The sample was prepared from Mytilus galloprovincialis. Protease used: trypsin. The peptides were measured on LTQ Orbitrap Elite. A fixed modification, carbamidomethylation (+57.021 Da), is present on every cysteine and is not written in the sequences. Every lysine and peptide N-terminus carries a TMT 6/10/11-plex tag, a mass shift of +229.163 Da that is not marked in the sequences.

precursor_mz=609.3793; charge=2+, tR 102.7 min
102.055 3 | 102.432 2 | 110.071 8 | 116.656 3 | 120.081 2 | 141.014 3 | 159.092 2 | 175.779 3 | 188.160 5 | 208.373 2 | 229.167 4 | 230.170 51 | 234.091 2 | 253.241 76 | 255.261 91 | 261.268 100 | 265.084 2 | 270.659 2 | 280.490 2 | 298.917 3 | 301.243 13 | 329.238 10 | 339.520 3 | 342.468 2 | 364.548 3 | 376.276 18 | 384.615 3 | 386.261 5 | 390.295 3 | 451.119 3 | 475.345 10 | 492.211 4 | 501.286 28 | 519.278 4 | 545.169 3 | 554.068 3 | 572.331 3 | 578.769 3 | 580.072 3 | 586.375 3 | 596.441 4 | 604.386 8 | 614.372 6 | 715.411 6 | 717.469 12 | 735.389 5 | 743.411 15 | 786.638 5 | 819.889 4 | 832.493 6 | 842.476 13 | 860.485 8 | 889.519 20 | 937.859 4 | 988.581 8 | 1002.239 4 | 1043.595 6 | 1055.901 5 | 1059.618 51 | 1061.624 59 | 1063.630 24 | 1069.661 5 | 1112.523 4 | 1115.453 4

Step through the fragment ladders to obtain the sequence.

Precursor m/z = 609.3793, charge = 2+, neutral mass = 1216.744 Da.

y ladder from the C-terminus, baseline water + proton = 19.018:
y1 376.276: +357.258 = K(+229.16)
y2 475.345: +99.069 = V
y3 604.386: +129.041 = E
y4 717.469: +113.083 = L/I
y5 832.493: +115.024 = D
y6 889.519: +57.026 = G
From the last y ion to the whole peptide (MH+): 328.23 = V with the terminal +229.16

b series from the N-terminal end, starting value H+ (1.007):
b1 329.238: +328.231 = V with the terminal +229.16
b2 386.261: +57.023 = G
b3 501.286: +115.025 = D
b4 614.372: +113.086 = L/I
b5 743.411: +129.039 = E
b6 842.476: +99.065 = V
From the last b ion up to MH+ less water: 357.26 = K(+229.16)

The sequence assigned to this spectrum is VGDIEVK, and its computed mass is 1216.743 Da. Note that the steps do not separate L from I.

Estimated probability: 99%
Annotation:
m/z 102.055: imm. E
m/z 230.170: intact tag
m/z 301.243: a1
m/z 329.238: b1
m/z 376.276: y1
m/z 386.261: b2
m/z 475.345: y2
m/z 501.286: b3
m/z 586.375: y3-H2O
m/z 604.386: y3
m/z 614.372: b4
m/z 717.469: y4
m/z 743.411: b5
m/z 832.493: y5
m/z 842.476: b6
m/z 889.519: y6